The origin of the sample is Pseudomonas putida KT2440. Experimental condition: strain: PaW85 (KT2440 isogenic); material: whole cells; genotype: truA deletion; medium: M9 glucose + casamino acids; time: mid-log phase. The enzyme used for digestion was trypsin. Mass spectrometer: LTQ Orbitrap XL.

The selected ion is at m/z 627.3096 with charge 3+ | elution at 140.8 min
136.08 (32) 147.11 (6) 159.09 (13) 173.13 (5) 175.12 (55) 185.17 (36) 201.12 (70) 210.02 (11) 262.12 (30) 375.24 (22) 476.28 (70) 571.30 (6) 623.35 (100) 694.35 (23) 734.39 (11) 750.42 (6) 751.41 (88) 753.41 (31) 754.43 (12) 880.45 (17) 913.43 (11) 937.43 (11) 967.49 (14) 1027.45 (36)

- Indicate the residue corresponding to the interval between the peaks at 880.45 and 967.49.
  The step is 87.04; serine (S) has residue mass 87.03 and matches it.

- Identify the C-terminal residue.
  Arginine, symbol R.

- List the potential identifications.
  FNAVHALC[Carbamidomethyl]SEQFTTVR (0.99)

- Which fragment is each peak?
  173.13 = internal-TV-CO; 175.12 = y1+; 201.12 = internal-TV; 262.12 = b2+; 375.24 = y3+; 476.28 = y4+; 623.35 = y5+; 734.39 = y6-NH3+; 751.41 = y6+; 753.41 = b7+; 880.45 = y7+; 967.49 = y8+

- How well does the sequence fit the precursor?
  m/z calculated: 627.3088. Resulting error: +1.2 ppm.

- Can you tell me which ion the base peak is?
  m/z 623.35, ion y5+, the last 5 residues (FTTVR), charge 1+.

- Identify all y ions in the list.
  y1, y3, y4, y5, y6, y7 and y8.

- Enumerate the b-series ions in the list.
  b2 and b7.